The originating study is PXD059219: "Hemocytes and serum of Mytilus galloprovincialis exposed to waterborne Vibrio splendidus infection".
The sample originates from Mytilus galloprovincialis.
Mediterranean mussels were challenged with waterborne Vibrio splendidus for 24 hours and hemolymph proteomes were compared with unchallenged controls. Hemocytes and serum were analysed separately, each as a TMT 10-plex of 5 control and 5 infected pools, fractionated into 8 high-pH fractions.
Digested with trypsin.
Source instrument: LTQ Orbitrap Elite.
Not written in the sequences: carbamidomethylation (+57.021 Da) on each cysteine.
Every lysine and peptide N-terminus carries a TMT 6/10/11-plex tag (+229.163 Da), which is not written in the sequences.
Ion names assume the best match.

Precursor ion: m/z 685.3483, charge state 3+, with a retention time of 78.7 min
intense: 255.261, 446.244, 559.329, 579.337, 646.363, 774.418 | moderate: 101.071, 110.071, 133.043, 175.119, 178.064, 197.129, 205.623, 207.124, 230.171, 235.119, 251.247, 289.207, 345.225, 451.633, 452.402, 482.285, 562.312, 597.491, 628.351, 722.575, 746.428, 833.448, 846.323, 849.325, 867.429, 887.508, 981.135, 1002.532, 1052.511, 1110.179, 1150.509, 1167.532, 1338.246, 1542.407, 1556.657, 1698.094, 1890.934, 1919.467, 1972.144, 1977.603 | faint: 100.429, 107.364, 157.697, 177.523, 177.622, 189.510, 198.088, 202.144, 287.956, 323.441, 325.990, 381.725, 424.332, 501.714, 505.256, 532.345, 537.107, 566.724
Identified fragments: [(446.244, "b2+"), (579.337, "y5+"), (774.418, "b5+"), (646.363, "b4+"), (559.329, "b3+"), (628.351, "b4-H2O+"), (746.428, "a5+"), (1002.532, "b7+"), (230.171, "cleaved tag"), (235.119, "internal-PH"), (867.429, "y7+"), (1167.532, "y10+"), (101.071, "Imm-Q"), (1052.511, "y9+"), (175.119, "y1+"), (562.312, "y5-NH3+"), (887.508, "b6+"), (207.124, "internal-PH-CO"), (345.225, "y3+"), (482.285, "y4+"), (1150.509, "y10-NH3+"), (133.043, "Imm-C(cam)"), (110.071, "Imm-H"), (289.207, "a1+")]
Top candidate: SEISQLDANCQPHGIR
Posterior probability: 0.99
Mods: only the fixed ones | Theoretical neutral mass: 2053.0214 Da | Precursor mass error: +0.8 ppm | Bonds covered: 11 of 15 | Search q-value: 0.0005 | Measured neutral mass: 2053.023 Da | Residues the ladder does not order: S1-E2, A8-N9, C10-Q11, G14-I15